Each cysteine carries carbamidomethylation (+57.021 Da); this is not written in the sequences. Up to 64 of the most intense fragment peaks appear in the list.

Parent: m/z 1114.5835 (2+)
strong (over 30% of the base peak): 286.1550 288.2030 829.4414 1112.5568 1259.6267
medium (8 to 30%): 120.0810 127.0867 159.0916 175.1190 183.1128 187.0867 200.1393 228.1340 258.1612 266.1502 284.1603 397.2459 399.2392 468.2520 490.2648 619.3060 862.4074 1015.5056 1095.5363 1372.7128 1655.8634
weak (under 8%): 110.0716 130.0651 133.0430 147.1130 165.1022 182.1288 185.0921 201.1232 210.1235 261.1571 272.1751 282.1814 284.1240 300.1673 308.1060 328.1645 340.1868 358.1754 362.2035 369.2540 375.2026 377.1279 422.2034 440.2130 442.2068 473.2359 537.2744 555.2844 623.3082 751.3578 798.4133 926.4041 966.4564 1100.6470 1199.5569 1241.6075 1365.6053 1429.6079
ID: VWLSSPSVIFPGEPLEQSQK
Match confidence: 0.99
Mods: none
Calculated monoisotopic mass: 2227.1525 Da
Mass error: -0.0 ppm
Bonds covered: 12 of 19
Order not shown by the fragments: V1-W2, P6-V8, G12-E13, P14-L15, S18-Q19
Assigned peaks: y10 (1112.56), b2 (286.16), y7 (829.44), y11 (1259.63), a2 (258.16), imm W (159.09), imm F (120.08), y15 (1655.86), y12 (1372.71), int PSV (284.16), int PSV-H2O (266.15), b3 (399.24), y4 (490.26), int PSVI (397.25), y9 (1015.51), y5 (619.31), int LS-H2O (183.11), y10-NH3 (1095.54), y3 (362.20), int SP (185.09), int PGE (284.12), int LS (201.12), y11-H2O (1241.61), int EPL (340.19), int PGEPLE (623.31), y1 (147.11), y4-NH3 (473.24)

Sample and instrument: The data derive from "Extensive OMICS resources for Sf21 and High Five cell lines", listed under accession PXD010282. Organisms in this study: Spodoptera frugiperda and Trichoplusia ni. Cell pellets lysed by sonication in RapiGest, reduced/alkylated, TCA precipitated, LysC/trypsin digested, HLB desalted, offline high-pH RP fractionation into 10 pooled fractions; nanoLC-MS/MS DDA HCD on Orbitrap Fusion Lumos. Conditions of this sample: strain: Sf21; material: cells; extract: tryptic peptides, high pH reversed-phase prefractionated; method: MaxQuant Andromeda peak list, HCD FTMS. Proteins were digested with trypsin. Note that fragments of known charge are reported as if singly charged.